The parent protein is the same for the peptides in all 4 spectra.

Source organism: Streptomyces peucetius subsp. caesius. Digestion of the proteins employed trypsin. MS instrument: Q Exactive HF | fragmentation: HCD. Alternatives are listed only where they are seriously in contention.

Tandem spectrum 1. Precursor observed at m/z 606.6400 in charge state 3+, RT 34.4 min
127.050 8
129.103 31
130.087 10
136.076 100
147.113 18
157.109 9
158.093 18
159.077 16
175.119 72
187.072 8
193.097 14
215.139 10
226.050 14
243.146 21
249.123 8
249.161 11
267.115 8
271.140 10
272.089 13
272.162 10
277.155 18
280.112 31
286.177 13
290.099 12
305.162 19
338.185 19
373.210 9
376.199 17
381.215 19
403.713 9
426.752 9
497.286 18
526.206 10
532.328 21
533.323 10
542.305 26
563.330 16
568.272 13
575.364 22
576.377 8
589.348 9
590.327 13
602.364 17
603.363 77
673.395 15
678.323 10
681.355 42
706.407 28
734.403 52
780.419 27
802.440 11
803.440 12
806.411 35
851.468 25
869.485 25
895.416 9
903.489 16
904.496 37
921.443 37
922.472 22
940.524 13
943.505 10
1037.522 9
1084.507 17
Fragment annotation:
mz,ion
147.113,y1 +K
373.210,y3 +PE
806.411,y7
403.713,y7^2+
921.443,y8 +D
1084.507,y9 +Y
532.328,b4
603.363,b5 +A
734.403,b6 +M
129.103,y1-H2O
130.087,y1-NH3
575.364,a5
706.407,a6
136.076,imm. Y
Top hit: RVLYAMYDGGYRPEK [secure]

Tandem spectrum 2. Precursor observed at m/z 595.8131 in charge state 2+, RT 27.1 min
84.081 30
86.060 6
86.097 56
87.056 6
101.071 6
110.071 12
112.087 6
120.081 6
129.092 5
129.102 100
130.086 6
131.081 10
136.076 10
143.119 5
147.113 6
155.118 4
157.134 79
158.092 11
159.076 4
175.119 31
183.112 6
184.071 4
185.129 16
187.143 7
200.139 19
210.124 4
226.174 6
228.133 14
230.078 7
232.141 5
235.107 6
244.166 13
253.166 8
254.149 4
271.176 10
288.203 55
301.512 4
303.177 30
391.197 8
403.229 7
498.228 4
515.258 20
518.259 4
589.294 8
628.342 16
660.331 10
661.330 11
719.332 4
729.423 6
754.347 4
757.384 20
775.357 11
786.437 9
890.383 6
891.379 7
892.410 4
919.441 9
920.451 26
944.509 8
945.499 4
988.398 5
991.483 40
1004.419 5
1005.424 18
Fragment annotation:
mz,ion
175.119,y1 +R
232.141,y2 +G
303.177,y3 +A
515.258,y5 +PD
628.342,y6 +L
757.384,y7 +E
920.451,y8 +Y
991.483,y9 +A
200.139,b2 +AK
271.176,b3 +A
158.092,y1-NH3
498.228,y5-NH3
183.112,b2-NH3
253.166,b3-H2O
254.149,b3-NH3
84.081,imm. K-NH3
86.097,imm. L/I
112.087,imm. R-NH3
136.076,imm. Y
Top hit: AKAYELPDAGR [secure]

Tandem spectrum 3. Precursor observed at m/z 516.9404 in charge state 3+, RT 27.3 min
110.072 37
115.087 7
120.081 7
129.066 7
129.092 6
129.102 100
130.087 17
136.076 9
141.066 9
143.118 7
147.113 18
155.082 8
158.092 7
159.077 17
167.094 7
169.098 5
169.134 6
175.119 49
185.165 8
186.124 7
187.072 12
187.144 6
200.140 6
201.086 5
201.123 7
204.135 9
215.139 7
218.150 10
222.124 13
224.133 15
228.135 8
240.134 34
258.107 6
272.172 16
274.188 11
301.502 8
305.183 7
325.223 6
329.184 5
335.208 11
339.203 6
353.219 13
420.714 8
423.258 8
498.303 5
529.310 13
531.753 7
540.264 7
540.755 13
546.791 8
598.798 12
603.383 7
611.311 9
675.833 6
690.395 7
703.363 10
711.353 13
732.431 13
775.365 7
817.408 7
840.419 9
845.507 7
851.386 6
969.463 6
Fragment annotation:
mz,ion
147.113,y1 +K
218.150,y2 +A
703.363,y6
840.419,y7 +H
420.714,y7^2+
969.463,y8 +E
598.798,y10^2+ +VQ
240.134,b2 +(pyro)-QK
353.219,b3 +I
129.102,y1-H2O
130.087,y1-NH3
200.140,y2-H2O
201.123,y2-NH3
329.184,y3-NH3
540.264,y9-H2O^2+
540.755,y9-NH3^2+
222.124,b2-H2O
335.208,b3-H2O
325.223,a3
110.072,imm. H
Top hit: (pyro)-QKIVQEHDELQAK [secure]

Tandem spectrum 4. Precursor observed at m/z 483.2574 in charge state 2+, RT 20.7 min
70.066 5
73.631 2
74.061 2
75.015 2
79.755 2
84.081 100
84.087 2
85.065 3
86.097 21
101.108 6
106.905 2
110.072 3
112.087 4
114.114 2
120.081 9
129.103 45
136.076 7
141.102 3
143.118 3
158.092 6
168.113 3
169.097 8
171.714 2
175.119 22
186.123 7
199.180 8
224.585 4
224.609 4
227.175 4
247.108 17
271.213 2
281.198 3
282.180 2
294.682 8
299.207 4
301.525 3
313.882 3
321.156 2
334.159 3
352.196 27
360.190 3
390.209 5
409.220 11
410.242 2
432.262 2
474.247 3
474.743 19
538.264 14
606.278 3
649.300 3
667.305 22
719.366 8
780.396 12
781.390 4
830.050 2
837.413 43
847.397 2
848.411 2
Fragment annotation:
mz,ion
175.119,y1 +R
409.220,y3 +AY
538.264,y4 +E
667.305,y5 +E
334.159,y5^2+
780.396,y6 +I
837.413,y7 +G
186.123,b2 +KG
299.207,b3 +I
158.092,y1-NH3
321.156,y2-NH3
649.300,y5-H2O
168.113,b2-H2O
169.097,b2-NH3
281.198,b3-H2O
282.180,b3-NH3
410.242,b4-H2O
101.108,a1
271.213,a3
474.247,prec-H2O^2+
474.743,prec-NH3^2+
84.081,imm. K-NH3
86.097,imm. L/I
112.087,imm. R-NH3
136.076,imm. Y
Top hit: KGIEEAYR [secure]

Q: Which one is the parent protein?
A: DNA gyrase subunit A (gyrA, A0ABY6I8N7).

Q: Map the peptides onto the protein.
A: RVLYAMYDGGYRPEK (62-76), KGIEEAYR (246-253), QKIVQEHDELQAK (456-468), AKAYELPDAGR (586-596).

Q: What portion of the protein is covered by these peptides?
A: Of the 867 residues in the protein, the peptides cover 47, or 5%.